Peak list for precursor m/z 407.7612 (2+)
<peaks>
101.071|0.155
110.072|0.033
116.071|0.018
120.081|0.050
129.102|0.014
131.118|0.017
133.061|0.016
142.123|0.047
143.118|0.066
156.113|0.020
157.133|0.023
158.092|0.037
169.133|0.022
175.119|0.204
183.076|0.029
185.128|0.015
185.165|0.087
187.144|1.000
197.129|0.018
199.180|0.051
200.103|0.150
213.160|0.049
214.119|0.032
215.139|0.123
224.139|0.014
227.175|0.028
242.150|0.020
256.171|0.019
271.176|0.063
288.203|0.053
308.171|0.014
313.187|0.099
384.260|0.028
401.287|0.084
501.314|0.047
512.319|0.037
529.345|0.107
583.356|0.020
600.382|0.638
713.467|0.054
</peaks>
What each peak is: Q immonium at 101.071; LA-CO internal at 157.133; y1-NH3 at 158.092; y1 at 175.119; LA internal at 185.128; a2 at 187.144; b2-H2O at 197.129; LI-CO internal at 199.180; AQ internal at 200.103; b2 at 215.139; LI internal at 227.175; QL internal at 242.150; y2-NH3 at 271.176; y2 at 288.203; LAQ internal at 313.187; y3-NH3 at 384.260; y3 at 401.287; y4-NH3 at 512.319; y4 at 529.345; y5-NH3 at 583.356; y5 at 600.382; y6 at 713.467
Potential peptides:
1. TLAQLIR (confidence 0.65)
2. TLAQLLR (confidence 0.35)
Mass alone cannot separate the I and L versions.

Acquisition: Sample origin: Synechococcus elongatus PCC 7942 = FACHB-805. Peptides were produced with trypsin as the protease. Instrument: Q Exactive.